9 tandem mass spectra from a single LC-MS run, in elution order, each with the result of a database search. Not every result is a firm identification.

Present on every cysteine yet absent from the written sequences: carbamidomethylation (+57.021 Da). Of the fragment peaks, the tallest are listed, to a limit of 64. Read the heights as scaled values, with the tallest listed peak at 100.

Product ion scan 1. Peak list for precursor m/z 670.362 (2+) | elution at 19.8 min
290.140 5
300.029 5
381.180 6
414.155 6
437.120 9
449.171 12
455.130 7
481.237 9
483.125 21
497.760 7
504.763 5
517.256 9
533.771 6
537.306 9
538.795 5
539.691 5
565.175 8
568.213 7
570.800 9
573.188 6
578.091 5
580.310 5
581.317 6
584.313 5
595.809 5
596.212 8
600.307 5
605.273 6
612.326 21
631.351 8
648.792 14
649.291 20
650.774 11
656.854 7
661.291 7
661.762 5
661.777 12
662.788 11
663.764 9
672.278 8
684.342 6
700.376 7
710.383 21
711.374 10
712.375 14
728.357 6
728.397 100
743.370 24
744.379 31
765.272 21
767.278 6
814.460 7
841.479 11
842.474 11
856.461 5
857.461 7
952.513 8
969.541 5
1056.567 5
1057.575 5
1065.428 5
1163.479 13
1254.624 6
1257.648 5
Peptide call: LST(-h2o)SQIPQSQIR
Confidence: 20%
Close rivals: LS(-h2o)TSQIPQSQIR (prob. 15%); other (prob. 65%)
Observed mass: 1338.709 Da
Fragment annotation for the first candidate: 728.40 (y6) | 612.33 (b6) | 710.38 (y6-H2O) | 841.48 (y7) | 711.37 (y6-NH3) | 481.24 (b5-H2O) | 631.35 (y5) | 952.51 (y8-NH3) | 1057.58 (y9 M+1) | 1056.57 (y9) | 969.54 (y8)

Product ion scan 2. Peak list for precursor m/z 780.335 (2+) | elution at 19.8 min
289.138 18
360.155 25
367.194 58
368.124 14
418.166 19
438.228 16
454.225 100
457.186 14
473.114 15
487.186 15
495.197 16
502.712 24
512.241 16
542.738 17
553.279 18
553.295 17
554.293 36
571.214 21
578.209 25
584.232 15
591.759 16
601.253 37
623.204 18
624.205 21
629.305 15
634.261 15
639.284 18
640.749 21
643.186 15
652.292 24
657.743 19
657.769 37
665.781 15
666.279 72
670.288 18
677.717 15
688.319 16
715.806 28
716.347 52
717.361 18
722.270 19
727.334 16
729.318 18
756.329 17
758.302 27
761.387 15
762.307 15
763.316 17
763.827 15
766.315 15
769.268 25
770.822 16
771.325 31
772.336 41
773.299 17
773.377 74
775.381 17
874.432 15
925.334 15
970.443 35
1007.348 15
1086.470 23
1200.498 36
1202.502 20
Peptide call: EVMNDN(-nh3)TGYVSGYK
Confidence: 70%
Close rivals: other (prob. 30%)
Observed mass: 1558.655 Da
Fragment annotation: 454.23 (y4) | 773.38 (y7) | 666.28 (y12²⁺) | 367.19 (y3) | 716.35 (y6) | 657.77 (y12-NH3²⁺) | 1200.50 (y11) | 771.33 (p-H2O²⁺) | 715.81 (y13²⁺) | 769.27 (b7-H2O) | 360.16 (b3) | 1086.47 (y10) | 571.21 (b5-H2O) | 553.30 (y5) | 591.76 (y11-H2O²⁺) | 874.43 (y8) | 1007.35 (b9)

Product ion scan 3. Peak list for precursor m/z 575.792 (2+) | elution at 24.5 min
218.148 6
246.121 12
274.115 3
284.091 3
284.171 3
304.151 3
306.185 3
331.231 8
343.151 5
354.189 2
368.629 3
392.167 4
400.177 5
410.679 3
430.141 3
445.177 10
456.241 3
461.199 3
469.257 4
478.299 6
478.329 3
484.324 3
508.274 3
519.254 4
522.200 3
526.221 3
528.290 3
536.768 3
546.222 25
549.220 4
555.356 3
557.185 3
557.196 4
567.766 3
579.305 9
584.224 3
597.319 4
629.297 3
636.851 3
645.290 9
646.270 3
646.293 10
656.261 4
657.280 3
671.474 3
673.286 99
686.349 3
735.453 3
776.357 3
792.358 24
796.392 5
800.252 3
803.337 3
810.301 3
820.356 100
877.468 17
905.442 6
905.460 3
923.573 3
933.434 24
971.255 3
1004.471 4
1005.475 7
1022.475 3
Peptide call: not identified
Observed mass: 1149.569 Da

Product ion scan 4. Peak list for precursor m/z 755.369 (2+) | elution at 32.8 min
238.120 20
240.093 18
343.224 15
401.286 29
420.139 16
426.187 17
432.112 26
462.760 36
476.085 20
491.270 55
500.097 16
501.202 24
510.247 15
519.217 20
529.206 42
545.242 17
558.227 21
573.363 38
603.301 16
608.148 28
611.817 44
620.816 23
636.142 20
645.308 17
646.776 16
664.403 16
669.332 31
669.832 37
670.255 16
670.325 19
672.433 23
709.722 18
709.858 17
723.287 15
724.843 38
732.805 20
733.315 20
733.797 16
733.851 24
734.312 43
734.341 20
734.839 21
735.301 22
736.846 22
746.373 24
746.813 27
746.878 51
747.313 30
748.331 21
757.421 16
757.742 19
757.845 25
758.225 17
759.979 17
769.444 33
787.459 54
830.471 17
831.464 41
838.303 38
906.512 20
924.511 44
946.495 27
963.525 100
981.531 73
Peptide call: ATD(-h2o)CVGHDVATLLR
Confidence: 65%
Close rivals: AT(-h2o)DCVGHDVATLLR (prob. 15%); other (prob. 20%)
Observed mass: 1508.723 Da
Fragment annotation for the first candidate: 963.53 (y9-H2O) | 981.53 (y9) | 491.27 (y9²⁺) | 787.46 (y7) | 611.82 (y11-H2O²⁺) | 924.51 (y8) | 529.21 (b5) | 573.36 (y5) | 838.30 (b8) | 669.83 (y12²⁺ M+1) | 462.76 (y8²⁺) | 769.44 (y7-H2O) | 669.33 (y12²⁺) | 401.29 (y3) | 746.37 (p-H2O²⁺) | 501.20 (a5) | 620.82 (y11²⁺) | 672.43 (y6) | 906.51 (y8-H2O) | 723.29 (b7)

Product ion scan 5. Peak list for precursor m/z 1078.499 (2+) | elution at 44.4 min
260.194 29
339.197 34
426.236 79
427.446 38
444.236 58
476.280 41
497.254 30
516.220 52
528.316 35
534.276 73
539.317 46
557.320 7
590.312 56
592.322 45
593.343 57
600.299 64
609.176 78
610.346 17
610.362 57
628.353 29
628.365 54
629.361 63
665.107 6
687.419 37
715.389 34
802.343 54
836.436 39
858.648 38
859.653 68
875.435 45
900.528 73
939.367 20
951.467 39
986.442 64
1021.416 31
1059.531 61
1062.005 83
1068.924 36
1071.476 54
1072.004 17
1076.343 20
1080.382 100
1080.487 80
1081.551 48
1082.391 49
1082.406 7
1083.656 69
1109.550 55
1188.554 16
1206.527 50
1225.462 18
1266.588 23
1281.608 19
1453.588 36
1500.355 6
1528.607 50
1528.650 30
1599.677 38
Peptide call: ALGTTLASCQDSDFVN(deam)SQIK
Confidence: 45%
Close rivals: ALGTTLASCQDSDFVNSQ(deam)IK (prob. 45%)
Observed mass: 2154.983 Da
Fragment annotation for the first candidate: 426.24 (b5-H2O) | 986.44 (y18²⁺) | 444.24 (b5) | 610.36 (b7-H2O) | 590.31 (y5) | 628.37 (b7) | 539.32 (b6-H2O) | 875.44 (b9) | 951.47 (y8) | 836.44 (y7) | 1599.68 (y14) | 715.39 (b8) | 1528.65 (y13) | 260.19 (y2) | 1281.61 (y11) | 557.32 (b6)

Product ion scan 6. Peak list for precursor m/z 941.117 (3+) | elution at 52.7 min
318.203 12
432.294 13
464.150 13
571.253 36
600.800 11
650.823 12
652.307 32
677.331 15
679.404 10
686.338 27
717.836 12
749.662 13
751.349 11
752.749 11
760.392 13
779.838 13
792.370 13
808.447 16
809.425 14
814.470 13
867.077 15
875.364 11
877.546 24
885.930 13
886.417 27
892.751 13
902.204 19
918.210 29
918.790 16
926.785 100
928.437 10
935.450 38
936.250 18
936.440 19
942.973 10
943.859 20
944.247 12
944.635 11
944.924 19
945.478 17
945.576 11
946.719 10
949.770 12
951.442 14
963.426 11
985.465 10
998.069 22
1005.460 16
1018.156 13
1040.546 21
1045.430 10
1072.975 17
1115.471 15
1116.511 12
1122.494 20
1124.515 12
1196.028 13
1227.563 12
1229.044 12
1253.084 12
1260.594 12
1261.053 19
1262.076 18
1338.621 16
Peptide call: LVRPEVDVMCTAFHDNEETFLKK(carb)
Confidence: 25%
Close rivals: LVRPEVDVMCTAFHDNEETFLK(carb)K (prob. 10%); other (prob. 65%)
Observed mass: 2820.329 Da
Fragment annotation for the first candidate: 935.45 (p-NH3³⁺) | 652.31 (y10²⁺) | 686.34 (b12²⁺) | 1122.49 (b19²⁺) | 808.45 (y6) | 677.33 (b12-H2O²⁺) | 885.93 (b15²⁺) | 1196.03 (b20²⁺) | 650.82 (b11²⁺) | 751.35 (b13-NH3²⁺) | 679.40 (y5)

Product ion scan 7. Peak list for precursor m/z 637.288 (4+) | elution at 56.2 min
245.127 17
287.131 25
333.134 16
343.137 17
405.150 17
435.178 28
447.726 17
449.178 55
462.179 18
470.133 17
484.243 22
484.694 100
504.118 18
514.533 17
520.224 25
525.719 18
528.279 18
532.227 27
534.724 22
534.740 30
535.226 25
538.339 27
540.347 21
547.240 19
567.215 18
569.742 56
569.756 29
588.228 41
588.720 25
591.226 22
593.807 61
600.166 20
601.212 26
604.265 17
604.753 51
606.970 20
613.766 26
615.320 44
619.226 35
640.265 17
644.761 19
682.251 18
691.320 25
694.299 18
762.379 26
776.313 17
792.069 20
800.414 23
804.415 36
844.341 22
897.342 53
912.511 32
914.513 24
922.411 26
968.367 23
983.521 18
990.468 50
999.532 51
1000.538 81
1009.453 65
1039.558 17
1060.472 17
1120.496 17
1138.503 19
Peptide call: QT(-h2o)MSHDSQAVASALQSCFSHLMK
Confidence: 15%
Close rivals: QTMS(-h2o)HDSQAVASALQSCFSHLMK (prob. 15%); other (prob. 70%)
Observed mass: 2545.123 Da
Fragment annotation for the first candidate: 484.69 (b9²⁺) | 1009.45 (y8) | 449.18 (b8²⁺) | 897.34 (b8) | 604.75 (b12-NH3²⁺) | 990.47 (y18²⁺) | 615.32 (y5) | 569.76 (b11²⁺) | 762.38 (y6) | 922.41 (y7) | 287.13 (internal SQA) | 968.37 (b9) | 1138.50 (b11) | 525.72 (b10-NH3²⁺) | 682.25 (b6) | 640.27 (b13-NH3²⁺) | 343.14 (b3) | 604.27 (b12-H2O²⁺) | 1120.50 (b11-H2O)

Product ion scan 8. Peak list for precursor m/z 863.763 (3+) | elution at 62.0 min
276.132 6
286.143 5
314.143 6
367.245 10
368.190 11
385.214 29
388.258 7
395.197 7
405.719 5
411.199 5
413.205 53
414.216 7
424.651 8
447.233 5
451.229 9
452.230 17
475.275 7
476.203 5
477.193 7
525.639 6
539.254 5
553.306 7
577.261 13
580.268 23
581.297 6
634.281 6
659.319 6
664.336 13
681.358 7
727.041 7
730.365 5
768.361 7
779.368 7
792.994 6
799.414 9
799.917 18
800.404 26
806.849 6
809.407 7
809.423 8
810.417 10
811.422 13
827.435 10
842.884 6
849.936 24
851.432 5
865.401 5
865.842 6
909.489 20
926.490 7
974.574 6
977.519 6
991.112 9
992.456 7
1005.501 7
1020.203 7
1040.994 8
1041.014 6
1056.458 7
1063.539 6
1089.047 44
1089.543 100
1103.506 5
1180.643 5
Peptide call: AGGAGVPAFYTPTGYGT(-h2o)LVQEGGAPIR
Confidence: 15%
Close rivals: AGGAGVPAFYTPT(-h2o)GYGTLVQEGGAPIR (prob. 15%); other (prob. 70%)
Observed mass: 2588.267 Da
Fragment annotation for the first candidate: 1089.54 (b12) | 413.21 (b6) | 1089.05 (y21²⁺) | 385.21 (a6) | 849.94 (y17²⁺) | 580.27 (internal PAFYT) | 909.49 (y9-NH3) | 367.25 (y3-H2O) | 810.42 (y8-NH3) | 827.44 (y8) | 799.41 (y16²⁺) | 809.42 (y8-H2O) | 681.36 (y7-H2O) | 553.31 (y6-NH3) | 926.49 (y9) | 395.20 (b6-H2O) | 992.46 (b11) | 414.22 (y8²⁺) | 314.14 (b5) | 581.30 (b8)

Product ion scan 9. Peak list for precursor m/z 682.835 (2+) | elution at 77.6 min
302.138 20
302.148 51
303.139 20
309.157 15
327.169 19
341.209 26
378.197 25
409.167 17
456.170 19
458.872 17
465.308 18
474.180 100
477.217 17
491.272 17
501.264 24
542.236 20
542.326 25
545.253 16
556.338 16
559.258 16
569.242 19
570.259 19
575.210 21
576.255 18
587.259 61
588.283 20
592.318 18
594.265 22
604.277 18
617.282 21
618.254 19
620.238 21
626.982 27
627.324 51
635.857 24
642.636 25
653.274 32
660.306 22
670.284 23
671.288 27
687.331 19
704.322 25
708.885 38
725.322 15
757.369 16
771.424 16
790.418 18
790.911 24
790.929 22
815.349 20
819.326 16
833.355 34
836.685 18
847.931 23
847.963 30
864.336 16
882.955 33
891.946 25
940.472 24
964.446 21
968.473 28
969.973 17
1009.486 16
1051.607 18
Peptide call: QESEITYLVPW
Confidence: 50%
Close rivals: other (prob. 50%)
Observed mass: 1363.655 Da
Fragment annotation: 474.18 (b4) | 587.26 (b5) | 302.15 (y2) | 833.36 (b7-H2O) | 671.29 (b6-NH3) | 964.45 (b8) | 456.17 (b4-H2O)

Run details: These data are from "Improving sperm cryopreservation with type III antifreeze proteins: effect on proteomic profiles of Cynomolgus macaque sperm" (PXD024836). Sample details: organism: Macaca fascicularis; material: sperm. The sample was digested using trypsin. Source instrument: timsTOF Pro.